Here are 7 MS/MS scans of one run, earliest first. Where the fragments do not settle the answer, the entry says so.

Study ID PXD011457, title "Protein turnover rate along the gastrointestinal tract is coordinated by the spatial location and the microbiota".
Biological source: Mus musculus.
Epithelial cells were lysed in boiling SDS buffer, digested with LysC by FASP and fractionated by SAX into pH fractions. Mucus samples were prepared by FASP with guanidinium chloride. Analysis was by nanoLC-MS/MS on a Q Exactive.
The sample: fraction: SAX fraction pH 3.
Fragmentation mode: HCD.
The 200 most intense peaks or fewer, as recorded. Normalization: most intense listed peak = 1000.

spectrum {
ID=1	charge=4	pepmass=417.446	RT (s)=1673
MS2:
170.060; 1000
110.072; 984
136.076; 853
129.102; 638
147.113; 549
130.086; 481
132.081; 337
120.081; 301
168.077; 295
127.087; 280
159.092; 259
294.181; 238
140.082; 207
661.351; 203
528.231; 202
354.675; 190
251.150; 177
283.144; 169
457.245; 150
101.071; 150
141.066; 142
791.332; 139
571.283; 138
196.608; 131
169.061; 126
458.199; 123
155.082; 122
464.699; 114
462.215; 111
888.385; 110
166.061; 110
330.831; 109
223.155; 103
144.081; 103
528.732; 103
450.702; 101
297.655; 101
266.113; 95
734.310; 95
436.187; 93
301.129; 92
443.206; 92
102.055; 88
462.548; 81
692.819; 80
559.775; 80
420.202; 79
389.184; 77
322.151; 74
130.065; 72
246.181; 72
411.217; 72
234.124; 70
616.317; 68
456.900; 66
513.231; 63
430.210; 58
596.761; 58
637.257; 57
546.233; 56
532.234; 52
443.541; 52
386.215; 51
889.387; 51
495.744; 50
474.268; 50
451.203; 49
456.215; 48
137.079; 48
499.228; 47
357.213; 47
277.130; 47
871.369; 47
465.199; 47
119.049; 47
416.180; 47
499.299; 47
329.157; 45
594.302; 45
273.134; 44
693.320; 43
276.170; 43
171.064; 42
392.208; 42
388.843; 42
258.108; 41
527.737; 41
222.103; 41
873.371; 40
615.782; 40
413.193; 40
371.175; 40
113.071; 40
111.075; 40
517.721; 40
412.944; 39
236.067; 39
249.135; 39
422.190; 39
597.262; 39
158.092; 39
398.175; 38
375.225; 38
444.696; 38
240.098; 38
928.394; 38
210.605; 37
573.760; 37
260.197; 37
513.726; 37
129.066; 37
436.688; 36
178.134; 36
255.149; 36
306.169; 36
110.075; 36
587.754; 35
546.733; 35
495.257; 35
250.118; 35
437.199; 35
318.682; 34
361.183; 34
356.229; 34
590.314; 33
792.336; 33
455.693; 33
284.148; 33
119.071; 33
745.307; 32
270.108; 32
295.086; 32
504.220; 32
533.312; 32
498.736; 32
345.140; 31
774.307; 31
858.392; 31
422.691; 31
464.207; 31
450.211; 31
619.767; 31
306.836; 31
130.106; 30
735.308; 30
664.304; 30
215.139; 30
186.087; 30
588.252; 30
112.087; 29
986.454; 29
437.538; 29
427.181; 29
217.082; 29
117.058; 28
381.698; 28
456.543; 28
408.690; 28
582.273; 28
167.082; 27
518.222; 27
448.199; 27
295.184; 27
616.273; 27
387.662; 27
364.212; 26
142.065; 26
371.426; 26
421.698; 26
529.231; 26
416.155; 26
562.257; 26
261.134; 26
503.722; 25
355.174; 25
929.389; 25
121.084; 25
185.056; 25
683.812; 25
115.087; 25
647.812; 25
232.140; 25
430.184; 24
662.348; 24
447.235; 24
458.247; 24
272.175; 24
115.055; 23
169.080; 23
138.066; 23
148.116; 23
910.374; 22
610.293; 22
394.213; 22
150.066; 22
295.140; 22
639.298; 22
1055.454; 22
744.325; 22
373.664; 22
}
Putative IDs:
1. QGPGPSRDYN[+0.9840]HYFK 75%
2. QGPGPSR[+0.9840]DYNHYFK 10%
Same sequence; the site is what is uncertain.
Fragment annotation, assuming the first:
110.072,imm. H
136.076,imm. Y
129.102,y1-H2O+
147.113,y1+
130.086,y1-NH3+
120.081,imm. F
168.077,b2-H2O+
127.087,internal GP-CO
294.181,y2+
528.231,b10-H2O++
457.245,y3+
101.071,a1+
169.061,b2-NH3+
155.082,internal GP
462.215,y11+++
528.732,b10-H2O++ M+1
297.655,y4++
266.113,b3-NH3+
734.310,internal PSRDYN[+0.9840]
301.129,internal HY
443.206,y10+++
462.548,y11+++ M+1
692.819,y11++
389.184,b8-H2O++
322.151,b4-H2O+
596.761,b11-H2O++
443.541,y10+++ M+1
137.079,imm. Y M+1
594.302,y4+
273.134,internal HY-CO
693.320,y11++ M+1
276.170,y2-H2O+
615.782,y9++
413.193,prec-NH3++++
371.175,y12++++
111.075,imm. H M+1
412.944,prec-H2O++++
597.262,b11-H2O++ M+1
158.092,a2+
130.106,y1-H2O+ M+1
735.308,internal PSRDYN[+0.9840] M+1
664.304,y10++
186.087,b2+
112.087,imm. R-NH3
448.199,internal HYF
295.184,y2+ M+1
371.426,y12++++ M+1
529.231,b10-H2O++ M+2
416.155,internal YN[+0.9840]H
121.084,imm. F M+1
683.812,y11-H2O++
458.247,y3+ M+1
169.080,b2-H2O+ M+1
148.116,y1+ M+1
610.293,internal PGPSRD
1055.454,b10-H2O+

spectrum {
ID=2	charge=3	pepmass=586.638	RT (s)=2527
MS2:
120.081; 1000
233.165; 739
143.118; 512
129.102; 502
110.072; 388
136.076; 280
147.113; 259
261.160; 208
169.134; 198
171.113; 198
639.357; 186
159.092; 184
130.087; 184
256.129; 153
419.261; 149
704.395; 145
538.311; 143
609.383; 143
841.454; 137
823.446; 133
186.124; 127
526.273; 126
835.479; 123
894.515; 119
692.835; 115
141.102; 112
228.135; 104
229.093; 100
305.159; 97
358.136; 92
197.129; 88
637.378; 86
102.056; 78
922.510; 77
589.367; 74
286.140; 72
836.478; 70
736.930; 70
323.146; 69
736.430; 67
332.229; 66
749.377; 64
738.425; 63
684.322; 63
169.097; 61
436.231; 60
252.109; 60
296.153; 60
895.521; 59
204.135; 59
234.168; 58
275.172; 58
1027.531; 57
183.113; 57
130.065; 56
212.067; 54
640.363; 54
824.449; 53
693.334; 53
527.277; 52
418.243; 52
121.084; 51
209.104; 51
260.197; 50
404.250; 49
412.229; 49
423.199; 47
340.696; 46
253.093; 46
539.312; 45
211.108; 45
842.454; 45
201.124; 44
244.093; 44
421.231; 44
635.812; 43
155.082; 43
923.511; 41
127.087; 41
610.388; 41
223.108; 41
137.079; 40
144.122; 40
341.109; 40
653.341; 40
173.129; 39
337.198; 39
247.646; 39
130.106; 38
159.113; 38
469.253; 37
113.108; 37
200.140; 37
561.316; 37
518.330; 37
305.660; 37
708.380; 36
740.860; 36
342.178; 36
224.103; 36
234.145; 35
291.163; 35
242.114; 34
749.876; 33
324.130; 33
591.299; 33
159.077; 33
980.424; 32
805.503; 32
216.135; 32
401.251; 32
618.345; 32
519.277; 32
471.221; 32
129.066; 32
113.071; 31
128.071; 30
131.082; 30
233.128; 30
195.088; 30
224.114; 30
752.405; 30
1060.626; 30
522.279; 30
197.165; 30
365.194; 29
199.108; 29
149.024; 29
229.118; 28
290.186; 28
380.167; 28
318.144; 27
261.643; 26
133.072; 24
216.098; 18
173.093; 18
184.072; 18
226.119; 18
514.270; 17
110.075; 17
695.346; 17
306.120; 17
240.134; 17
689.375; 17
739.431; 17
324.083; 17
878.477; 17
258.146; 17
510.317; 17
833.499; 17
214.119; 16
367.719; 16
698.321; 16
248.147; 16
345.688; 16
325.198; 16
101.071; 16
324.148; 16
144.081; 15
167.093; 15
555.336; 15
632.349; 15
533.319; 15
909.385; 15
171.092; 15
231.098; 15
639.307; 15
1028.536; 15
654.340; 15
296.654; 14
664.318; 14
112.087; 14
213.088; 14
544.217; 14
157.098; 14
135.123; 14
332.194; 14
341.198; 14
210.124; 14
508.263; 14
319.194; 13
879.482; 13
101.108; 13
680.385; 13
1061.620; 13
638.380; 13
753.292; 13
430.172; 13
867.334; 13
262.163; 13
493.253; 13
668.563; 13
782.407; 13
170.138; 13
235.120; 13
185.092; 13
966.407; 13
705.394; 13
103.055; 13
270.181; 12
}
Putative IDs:
1. LFINNEWHDAVSK[+57.0215]K 75%
Fragment annotation:
120.081,imm. F
233.165,a2+
143.118,internal AV-CO
129.102,y1-H2O+
110.072,imm. H
147.113,y1+
261.160,b2+
171.113,internal AV
159.092,imm. W
130.087,y1-NH3+
419.261,y3+
704.395,y6+
841.454,y7+
823.446,y7-H2O+
692.835,y11++
228.135,internal IN
229.093,internal NN
358.136,internal NNE
102.056,imm. E
589.367,y5+
286.140,internal DAV
332.229,y2+
749.377,y12++
684.322,y11-NH3++
296.153,internal WH-CO
234.168,a2+ M+1
1027.531,y8+
824.449,y7-H2O+ M+1
693.334,y11++ M+1
121.084,imm. F M+1
412.229,y7-H2O++
423.199,internal HDAV
253.093,internal HD
842.454,y7+ M+1
244.093,internal NE
421.231,y7++
635.812,y10++
144.122,internal AV-CO M+1
130.106,y1-H2O+ M+1
200.140,internal IN-CO
518.330,y4+
740.860,y12-NH3++
342.178,internal INN
749.876,y12++ M+1
324.130,internal HDA
401.251,y3-H2O+
471.221,internal INNE
216.098,internal NE-CO
514.270,y8++
240.134,internal AVS-H2O
258.146,internal AVS
324.148,internal WH
1028.536,y8+ M+1
544.217,internal NNEW
101.108,imm. K
430.172,internal NEW
262.163,b2+ M+1
705.394,y6+ M+1

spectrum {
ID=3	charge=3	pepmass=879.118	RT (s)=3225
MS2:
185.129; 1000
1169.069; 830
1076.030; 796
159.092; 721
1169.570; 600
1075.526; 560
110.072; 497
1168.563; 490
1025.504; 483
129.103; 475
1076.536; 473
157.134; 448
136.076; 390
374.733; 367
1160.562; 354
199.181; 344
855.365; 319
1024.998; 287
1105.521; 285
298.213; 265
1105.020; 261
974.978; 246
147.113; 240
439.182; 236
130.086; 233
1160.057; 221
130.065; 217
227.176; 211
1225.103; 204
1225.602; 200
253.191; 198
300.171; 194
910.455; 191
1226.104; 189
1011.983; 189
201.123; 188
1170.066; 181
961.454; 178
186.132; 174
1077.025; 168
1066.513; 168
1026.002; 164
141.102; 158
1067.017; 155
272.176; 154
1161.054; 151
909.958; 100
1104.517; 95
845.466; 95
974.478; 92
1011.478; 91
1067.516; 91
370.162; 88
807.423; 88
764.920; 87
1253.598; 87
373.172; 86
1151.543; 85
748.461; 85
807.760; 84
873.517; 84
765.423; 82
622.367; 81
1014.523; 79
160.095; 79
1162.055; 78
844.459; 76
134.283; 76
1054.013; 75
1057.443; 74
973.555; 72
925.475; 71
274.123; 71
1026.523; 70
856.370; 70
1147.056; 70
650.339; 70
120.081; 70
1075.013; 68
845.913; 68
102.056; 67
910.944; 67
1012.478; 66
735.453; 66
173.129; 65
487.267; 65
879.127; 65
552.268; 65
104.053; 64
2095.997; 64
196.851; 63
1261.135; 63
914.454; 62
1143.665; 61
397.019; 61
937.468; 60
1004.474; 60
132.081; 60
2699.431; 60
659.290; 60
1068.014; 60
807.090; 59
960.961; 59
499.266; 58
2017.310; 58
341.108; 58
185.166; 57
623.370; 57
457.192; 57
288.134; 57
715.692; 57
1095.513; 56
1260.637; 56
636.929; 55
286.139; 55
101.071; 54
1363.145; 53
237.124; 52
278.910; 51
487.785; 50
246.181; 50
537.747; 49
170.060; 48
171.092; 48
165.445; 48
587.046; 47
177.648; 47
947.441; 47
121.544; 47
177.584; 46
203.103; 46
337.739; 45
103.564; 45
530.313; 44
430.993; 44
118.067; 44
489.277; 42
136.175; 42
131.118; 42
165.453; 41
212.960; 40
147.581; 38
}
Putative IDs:
1. IAIWTTEC[+57.0215]EN[+0.9840]RDAVTHIGRVYK picked at isotope +2 90%
Fragment annotation:
185.129,b2+
1169.069,y19++ M+1
1076.030,y18++ M+1
159.092,imm. W
1169.570,y19++ M+2
1075.526,y18++
110.072,imm. H
1168.563,y19++
1025.504,y17++ M+1
129.103,y1-H2O+
1076.536,y18++ M+2
157.134,a2+
136.076,imm. Y
1160.562,y19-NH3++ M+1
1024.998,y17++
1105.521,b9+ M+1
298.213,b3+
974.978,y16++ M+1
147.113,y1+
130.086,y1-NH3+
1160.057,y19-NH3++
1225.103,y20++
1225.602,y20++ M+1
910.455,y15++ M+1
1226.104,y20++ M+2
1170.066,y19++ M+3
186.132,b2+ M+1
1066.513,y18-H2O++
1026.002,y17++ M+2
1067.017,y18-H2O++ M+1
1161.054,y19-NH3++ M+2
909.958,y15++
1104.517,b9+
974.478,y16++
1067.516,y18-H2O++ M+2
622.367,y5+
160.095,imm. W M+1
973.555,y8+
102.056,imm. E
735.453,y6+
1261.135,y21++ M+1
1143.665,y10+
1068.014,y18-H2O++ M+3
623.370,y5+ M+1
1260.637,y21++
286.139,internal DAV

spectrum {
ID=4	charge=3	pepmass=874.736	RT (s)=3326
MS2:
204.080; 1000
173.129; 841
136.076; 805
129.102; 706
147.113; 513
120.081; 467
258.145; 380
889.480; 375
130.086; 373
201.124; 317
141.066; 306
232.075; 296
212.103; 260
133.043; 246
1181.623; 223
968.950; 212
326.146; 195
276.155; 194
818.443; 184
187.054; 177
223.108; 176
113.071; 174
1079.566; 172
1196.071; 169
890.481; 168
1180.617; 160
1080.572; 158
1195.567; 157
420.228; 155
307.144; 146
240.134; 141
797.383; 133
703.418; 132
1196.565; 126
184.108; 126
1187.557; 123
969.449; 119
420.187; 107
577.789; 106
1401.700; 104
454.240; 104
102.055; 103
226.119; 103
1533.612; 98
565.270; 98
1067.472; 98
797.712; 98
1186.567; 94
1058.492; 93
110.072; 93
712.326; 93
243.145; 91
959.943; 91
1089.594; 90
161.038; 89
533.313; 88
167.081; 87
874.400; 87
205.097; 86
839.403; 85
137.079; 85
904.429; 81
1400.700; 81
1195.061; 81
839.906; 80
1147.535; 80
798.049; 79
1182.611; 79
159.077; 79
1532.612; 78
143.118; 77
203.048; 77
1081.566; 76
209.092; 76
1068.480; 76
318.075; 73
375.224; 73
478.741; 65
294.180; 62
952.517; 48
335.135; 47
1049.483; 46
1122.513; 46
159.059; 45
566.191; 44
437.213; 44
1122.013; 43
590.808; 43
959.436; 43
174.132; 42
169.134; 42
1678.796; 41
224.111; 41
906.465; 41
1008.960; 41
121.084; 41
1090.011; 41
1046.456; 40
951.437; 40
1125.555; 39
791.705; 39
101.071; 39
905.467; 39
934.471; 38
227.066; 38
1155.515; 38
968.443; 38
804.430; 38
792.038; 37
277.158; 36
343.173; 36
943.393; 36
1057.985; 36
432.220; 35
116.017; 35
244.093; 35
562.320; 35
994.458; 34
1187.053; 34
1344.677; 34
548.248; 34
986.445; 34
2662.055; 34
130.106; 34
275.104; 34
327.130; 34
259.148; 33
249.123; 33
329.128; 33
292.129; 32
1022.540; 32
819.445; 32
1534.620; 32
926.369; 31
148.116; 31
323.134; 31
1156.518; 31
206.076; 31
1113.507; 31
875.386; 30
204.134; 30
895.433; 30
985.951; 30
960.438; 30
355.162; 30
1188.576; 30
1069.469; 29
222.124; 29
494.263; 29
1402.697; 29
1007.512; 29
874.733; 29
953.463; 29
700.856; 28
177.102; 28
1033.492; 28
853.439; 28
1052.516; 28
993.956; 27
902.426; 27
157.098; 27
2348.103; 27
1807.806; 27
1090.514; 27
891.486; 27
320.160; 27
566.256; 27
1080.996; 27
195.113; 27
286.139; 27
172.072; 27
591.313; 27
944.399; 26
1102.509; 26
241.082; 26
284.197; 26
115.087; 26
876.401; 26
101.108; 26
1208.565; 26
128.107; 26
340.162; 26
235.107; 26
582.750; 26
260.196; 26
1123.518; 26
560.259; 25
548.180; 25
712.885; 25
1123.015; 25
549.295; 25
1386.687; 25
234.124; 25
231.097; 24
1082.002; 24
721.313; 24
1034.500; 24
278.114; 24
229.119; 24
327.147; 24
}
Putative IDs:
1. C[+57.0215]APNNKEEYN[+0.9840]GYTGAFRC[+57.0215]LVEK picked at isotope +1 70%
2. C[+57.0215]APNNKEEYNGYTGAFRC[+57.0215]LVEK picked at isotope +2 15%
Deamidation and a 13C precursor both add about 1 Da.
Fragment annotation, assuming the first:
204.080,a2+
136.076,imm. Y
129.102,y1-H2O+
147.113,y1+
120.081,imm. F
258.145,y2-H2O+
130.086,y1-NH3+
232.075,b2+
133.043,a1+
1181.623,y10+ M+1
968.950,y16++
326.146,internal PNN
276.155,y2+
1079.566,y9+
1196.071,y20++ M+1
1180.617,y10+
1080.572,y9+ M+1
1195.567,y20++
1196.565,y20++ M+2
1187.557,y20-NH3++ M+1
969.449,y16++ M+1
1401.700,y12+ M+1
454.240,internal PNNK
102.055,imm. E
712.326,internal PNNKEE
959.943,y16-H2O++
874.400,prec+++
137.079,imm. Y M+1
904.429,y15++
1400.700,y12+
1081.566,y9+ M+2
375.224,y3+
590.808,y10++
1678.796,y14+
121.084,imm. F M+1
1090.011,y18++
277.158,y2+ M+1
943.393,b8+
1187.053,y20-NH3++
130.106,y1-H2O+ M+1
259.148,y2-H2O+ M+1
329.128,b3+
1022.540,y8+
926.369,b8-NH3+
148.116,y1+ M+1
960.438,y16-H2O++ M+1
1402.697,y12+ M+2
874.733,prec+++ M+1
700.856,y12++
1090.514,y18++ M+1
1080.996,y18-H2O++
591.313,y10++ M+1
944.399,b8+ M+1
101.108,imm. K
327.147,internal PNN M+1

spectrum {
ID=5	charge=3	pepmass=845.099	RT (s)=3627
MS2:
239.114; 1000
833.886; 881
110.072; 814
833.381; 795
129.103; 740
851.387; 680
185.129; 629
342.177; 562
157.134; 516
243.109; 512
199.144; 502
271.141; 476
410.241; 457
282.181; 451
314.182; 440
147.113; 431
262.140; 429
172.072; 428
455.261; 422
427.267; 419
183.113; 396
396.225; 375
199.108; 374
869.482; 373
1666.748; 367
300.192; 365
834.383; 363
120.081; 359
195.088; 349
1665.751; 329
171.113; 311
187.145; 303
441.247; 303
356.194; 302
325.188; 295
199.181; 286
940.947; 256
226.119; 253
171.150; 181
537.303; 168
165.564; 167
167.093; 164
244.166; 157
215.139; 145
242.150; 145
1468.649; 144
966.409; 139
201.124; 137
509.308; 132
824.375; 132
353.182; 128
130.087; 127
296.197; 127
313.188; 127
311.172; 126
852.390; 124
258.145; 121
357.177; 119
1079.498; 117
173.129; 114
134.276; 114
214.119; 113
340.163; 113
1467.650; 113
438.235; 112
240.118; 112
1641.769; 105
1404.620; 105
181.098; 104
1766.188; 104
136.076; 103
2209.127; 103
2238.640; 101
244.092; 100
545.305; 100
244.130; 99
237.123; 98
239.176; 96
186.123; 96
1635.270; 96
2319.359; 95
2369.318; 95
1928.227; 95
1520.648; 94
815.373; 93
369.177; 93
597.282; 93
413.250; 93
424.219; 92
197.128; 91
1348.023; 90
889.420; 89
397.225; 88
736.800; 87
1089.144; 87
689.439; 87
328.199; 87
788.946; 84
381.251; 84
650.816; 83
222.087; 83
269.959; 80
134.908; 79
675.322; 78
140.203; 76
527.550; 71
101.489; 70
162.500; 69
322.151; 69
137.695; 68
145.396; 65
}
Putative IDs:
1. IAGNVVVTLPTSTAELDGSRSSDDK picked at isotope +1 90%
Fragment annotation:
833.886,y16++ M+1
833.381,y16++
129.103,y1-H2O+
851.387,y8+
185.129,b2+
342.177,internal AGNV
157.134,a2+
243.109,internal AGN
271.141,internal GNV
282.181,internal VVT-H2O
147.113,y1+
262.140,y2+
455.261,b5+
427.267,a5+
1666.748,y16+ M+1
300.192,internal VVT
834.383,y16++ M+2
1665.751,y16+
356.194,b4+
537.303,b6-NH3+
242.150,b3+
1468.649,y14+ M+1
966.409,y9+
824.375,y16-H2O++
130.087,y1-NH3+
313.188,internal NVV
852.390,y8+ M+1
1079.498,y10+
1467.650,y14+
438.235,b5-NH3+
244.130,y2-H2O+
328.199,a4+

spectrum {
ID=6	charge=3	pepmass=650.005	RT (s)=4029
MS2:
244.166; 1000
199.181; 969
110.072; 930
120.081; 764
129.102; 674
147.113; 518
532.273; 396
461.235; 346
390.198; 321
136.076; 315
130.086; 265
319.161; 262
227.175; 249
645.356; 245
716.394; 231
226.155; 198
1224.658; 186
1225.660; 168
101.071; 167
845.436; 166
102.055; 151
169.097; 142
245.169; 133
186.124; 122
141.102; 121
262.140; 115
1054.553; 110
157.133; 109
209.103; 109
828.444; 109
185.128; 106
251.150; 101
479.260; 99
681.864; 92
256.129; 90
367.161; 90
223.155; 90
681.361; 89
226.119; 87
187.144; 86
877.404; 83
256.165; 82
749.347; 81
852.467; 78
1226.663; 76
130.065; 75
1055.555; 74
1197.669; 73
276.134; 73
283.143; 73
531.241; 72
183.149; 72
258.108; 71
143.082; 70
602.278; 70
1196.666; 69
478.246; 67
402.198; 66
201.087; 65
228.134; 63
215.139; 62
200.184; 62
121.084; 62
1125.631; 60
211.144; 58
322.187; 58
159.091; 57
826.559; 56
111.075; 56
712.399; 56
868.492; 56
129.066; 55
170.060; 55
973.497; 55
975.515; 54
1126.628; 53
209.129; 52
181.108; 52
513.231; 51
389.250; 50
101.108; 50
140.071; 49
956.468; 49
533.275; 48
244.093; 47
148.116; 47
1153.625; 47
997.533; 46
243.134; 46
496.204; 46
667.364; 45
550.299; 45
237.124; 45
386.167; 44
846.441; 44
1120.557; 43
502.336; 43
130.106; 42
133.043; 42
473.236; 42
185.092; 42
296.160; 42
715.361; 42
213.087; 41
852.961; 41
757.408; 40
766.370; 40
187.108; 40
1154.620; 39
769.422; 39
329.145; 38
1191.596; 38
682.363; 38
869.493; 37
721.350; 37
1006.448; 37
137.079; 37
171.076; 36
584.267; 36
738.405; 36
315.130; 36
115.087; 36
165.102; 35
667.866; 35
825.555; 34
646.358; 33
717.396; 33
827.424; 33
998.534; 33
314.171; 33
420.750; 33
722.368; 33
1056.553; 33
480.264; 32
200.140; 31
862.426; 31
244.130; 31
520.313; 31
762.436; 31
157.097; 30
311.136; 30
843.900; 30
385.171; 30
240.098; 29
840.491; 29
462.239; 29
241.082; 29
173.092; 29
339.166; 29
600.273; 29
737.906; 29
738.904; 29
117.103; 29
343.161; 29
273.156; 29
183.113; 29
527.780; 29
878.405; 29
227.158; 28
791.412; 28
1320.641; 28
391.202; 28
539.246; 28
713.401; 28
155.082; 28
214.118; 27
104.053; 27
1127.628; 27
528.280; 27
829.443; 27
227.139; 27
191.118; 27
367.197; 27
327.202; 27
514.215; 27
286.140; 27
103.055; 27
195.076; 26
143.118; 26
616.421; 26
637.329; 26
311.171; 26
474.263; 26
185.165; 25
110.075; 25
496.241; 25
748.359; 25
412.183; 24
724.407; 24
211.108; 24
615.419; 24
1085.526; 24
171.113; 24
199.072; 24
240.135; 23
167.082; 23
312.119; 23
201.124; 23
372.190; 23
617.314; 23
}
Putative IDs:
1. LIESK[+57.0215]EAFQEALAAAGDK 35%
2. [+57.0215]-LIESKEAFQEALAAAGDK 15%
3. LIESKE[+57.0215]AFQEALAAAGDK 10%
4. LIE[+57.0215]SKEAFQEALAAAGDK 10%
Same sequence; the site is what is uncertain.
Fragment annotation, assuming the first:
199.181,a2+
120.081,imm. F
129.102,y1-H2O+
147.113,y1+
532.273,y6+
461.235,y5+
390.198,y4+
130.086,y1-NH3+
319.161,y3+
227.175,b2+
645.356,y7+
716.394,y8+
101.071,imm. Q
845.436,y9+
102.055,imm. E
262.140,y2+
828.444,b7+
479.260,b8-H2O++
256.165,internal ALA
531.241,internal ESK[+57.0215]E
478.246,y10-H2O++
402.198,internal ESK[+57.0215]
200.184,a2+ M+1
121.084,imm. F M+1
973.497,y10+
975.515,b8+
101.108,imm. K
956.468,y10-NH3+
533.275,internal K[+57.0215]EAF
244.093,internal AGD
148.116,y1+ M+1
846.441,y9+ M+1
1120.557,y11+
130.106,y1-H2O+ M+1
473.236,internal SK[+57.0215]EA
296.160,internal EAL-H2O
757.408,b6+
329.145,internal QEA
1191.596,y12+
315.130,internal AAGD
646.358,y7+ M+1
717.396,y8+ M+1
827.424,y9-H2O+
314.171,internal EAL
244.130,y2-H2O+
311.136,internal QEA-H2O
462.239,y5+ M+1
1320.641,y13+
391.202,y4+ M+1
214.118,internal AAA
829.443,b7+ M+1
327.202,internal ALAA
372.190,y4-H2O+

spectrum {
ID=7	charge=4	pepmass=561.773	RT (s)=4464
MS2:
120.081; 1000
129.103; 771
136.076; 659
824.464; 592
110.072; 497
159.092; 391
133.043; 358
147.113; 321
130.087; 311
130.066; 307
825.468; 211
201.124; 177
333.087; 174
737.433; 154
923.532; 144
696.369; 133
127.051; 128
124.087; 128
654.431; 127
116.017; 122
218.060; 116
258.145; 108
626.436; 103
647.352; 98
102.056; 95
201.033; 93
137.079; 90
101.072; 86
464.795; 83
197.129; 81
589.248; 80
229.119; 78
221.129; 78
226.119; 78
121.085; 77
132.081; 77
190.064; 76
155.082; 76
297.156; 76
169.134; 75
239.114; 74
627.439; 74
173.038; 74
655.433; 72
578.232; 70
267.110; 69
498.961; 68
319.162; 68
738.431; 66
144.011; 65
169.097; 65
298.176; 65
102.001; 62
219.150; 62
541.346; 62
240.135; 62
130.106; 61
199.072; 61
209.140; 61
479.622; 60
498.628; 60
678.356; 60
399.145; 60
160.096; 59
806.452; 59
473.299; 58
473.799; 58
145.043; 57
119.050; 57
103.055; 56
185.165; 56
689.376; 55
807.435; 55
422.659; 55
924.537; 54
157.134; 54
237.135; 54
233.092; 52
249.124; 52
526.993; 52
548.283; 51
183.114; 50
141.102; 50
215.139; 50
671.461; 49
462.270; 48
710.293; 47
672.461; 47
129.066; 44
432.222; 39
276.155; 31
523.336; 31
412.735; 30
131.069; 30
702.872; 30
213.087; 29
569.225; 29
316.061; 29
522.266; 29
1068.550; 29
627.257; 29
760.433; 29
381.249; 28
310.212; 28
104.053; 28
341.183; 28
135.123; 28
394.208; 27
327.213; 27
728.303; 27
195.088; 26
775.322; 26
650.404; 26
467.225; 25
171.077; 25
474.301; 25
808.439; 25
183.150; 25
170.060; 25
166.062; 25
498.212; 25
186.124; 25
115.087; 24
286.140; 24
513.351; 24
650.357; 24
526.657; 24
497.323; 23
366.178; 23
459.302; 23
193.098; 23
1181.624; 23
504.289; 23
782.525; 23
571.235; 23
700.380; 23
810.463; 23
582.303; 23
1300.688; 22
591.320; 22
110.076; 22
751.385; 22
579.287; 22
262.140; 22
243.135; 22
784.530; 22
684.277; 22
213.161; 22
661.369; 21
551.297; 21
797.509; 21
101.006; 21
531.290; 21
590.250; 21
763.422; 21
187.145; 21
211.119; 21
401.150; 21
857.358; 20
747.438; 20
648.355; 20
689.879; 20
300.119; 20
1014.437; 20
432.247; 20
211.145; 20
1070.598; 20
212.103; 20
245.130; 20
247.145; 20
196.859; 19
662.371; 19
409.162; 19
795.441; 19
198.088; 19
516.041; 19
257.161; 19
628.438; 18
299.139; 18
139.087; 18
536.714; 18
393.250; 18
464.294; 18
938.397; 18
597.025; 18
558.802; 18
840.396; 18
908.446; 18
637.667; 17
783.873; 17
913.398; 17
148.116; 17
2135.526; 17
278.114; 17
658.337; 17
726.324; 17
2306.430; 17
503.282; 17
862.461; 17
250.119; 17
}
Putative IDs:
1. C[+57.0215]GDLC[+57.0215]THVETFVSSTRFVK picked at isotope +1 90%
Fragment annotation:
120.081,imm. F
129.103,y1-H2O+
824.464,y7+
110.072,imm. H
133.043,a1+
147.113,y1+
130.087,y1-NH3+
825.468,y7+ M+1
333.087,b3+
737.433,y6+
923.532,y8+
218.060,b2+
102.056,imm. E
197.129,y3++
121.085,imm. F M+1
190.064,a2+
578.232,b10-H2O++
738.431,y6+ M+1
130.106,y1-H2O+ M+1
399.145,internal C[+57.0215]TH
806.452,y7-H2O+
807.435,y7-NH3+
422.659,b7++
924.537,y8+ M+1
462.270,y8++
432.222,internal SSTR
412.735,y7++
650.404,y5+
467.225,internal THVE
808.439,y7-NH3+ M+1
498.212,internal C[+57.0215]THV
286.140,internal GDL
366.178,internal HVE
700.380,y12++
1300.688,y11+
1070.598,y9+
536.714,b9++
393.250,y3+
637.667,y16+++
148.116,y1+ M+1